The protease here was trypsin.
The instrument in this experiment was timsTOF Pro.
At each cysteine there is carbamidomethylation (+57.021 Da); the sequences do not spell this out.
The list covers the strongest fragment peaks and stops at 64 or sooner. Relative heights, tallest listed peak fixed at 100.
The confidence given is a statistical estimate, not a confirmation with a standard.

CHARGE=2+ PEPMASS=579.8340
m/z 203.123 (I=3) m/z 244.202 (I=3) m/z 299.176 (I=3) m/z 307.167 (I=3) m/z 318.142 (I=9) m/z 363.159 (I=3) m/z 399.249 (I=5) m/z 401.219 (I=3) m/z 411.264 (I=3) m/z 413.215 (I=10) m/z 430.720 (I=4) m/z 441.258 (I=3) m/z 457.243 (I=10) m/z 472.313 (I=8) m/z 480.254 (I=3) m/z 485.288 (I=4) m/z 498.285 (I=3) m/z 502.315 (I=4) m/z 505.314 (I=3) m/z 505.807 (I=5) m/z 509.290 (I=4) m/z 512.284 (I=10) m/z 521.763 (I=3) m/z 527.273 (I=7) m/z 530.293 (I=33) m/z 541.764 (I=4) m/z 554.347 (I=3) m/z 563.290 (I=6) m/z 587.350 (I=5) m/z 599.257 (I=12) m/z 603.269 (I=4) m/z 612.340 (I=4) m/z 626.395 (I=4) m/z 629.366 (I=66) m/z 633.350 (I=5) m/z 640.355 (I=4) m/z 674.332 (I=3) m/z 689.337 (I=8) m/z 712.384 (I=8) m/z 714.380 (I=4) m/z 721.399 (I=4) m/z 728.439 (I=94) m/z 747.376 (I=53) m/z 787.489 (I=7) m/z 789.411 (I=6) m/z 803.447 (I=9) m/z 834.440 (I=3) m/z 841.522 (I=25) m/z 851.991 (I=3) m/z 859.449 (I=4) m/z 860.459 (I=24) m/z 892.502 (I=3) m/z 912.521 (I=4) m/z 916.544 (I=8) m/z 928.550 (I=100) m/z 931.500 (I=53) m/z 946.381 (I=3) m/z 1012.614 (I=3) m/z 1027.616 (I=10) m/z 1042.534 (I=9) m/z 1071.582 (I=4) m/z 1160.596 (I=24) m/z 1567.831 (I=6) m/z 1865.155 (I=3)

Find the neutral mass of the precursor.
1157.653 Da, the result of (m/z minus 1.00728) times 2.

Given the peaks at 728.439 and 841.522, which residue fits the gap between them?
Observed 113.083, residue mass 113.084, matched to leucine or isoleucine (L/I).

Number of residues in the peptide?
The peptide has 10 residues.

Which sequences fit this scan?
MVSIVVQQVR
Confidence: 99%

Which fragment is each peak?
928.550: y8 | 728.439: y6 | 629.366: b6 | 530.293: b5 | 841.522: y7 | 413.215: b4-H2O | 512.284: b5-H2O | 1027.616: y9 | 318.142: b3 | 505.807: y9-NH3^2 | 612.340: y5-NH3 | 203.123: a2 | 505.314: y9-H2O^2

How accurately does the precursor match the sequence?
Against the calculated m/z of 579.8368, the error is -4.8 ppm.